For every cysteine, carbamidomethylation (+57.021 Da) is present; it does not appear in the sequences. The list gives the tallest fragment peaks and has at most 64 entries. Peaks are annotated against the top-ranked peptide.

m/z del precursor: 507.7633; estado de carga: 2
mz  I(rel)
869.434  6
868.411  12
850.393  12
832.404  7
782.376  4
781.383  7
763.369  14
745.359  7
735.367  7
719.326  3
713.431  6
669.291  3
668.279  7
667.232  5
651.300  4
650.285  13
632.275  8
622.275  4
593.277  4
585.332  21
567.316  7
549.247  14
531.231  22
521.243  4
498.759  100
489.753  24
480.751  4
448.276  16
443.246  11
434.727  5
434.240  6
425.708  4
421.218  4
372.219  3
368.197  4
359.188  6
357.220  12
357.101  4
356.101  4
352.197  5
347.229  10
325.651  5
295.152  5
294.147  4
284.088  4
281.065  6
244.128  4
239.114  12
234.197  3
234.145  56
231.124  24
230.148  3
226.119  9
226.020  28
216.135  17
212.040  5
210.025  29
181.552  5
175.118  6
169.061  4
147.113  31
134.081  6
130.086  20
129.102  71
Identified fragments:
m/z 147.113: y1 +K
m/z 234.145: y2 +S
m/z 347.229: y3 +L
m/z 448.276: y4 +T
m/z 585.332: y5 +H
m/z 713.431: y6 +K
m/z 357.220: y6^2+
m/z 443.246: y8^2+ +GD
m/z 781.383: b7
m/z 868.411: b8 +S
m/z 129.102: y1-18
m/z 130.086: y1-17
m/z 216.135: y2-18
m/z 434.240: y8-18^2+
m/z 434.727: y8-17^2+
m/z 169.061: b2-18
m/z 284.088: b3-18
m/z 549.247: b5-18
m/z 650.285: b6-18
m/z 325.651: b6-18^2+
m/z 763.369: b7-18
m/z 425.708: b8-18^2+
m/z 498.759: precursor-18^2+
m/z 239.114: int. HT
m/z 244.128: int. DK
m/z 352.197: int. HTL
Ranked matches:
- EGDKHTLSK (99%)
Chemical formula: C42H71N13O16; Calculated monoisotopic mass: 1013.5142 Da; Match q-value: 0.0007; Organism: Homo sapiens; Measured neutral mass: 1013.512 Da; Order not shown by the fragments: G2-D3

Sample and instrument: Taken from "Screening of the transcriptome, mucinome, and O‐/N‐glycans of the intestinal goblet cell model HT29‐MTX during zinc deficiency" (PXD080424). The sample is from Homo sapiens. The enzyme used for digestion was trypsin. The instrument in this experiment was Orbitrap Eclipse; ions were fragmented by HCD.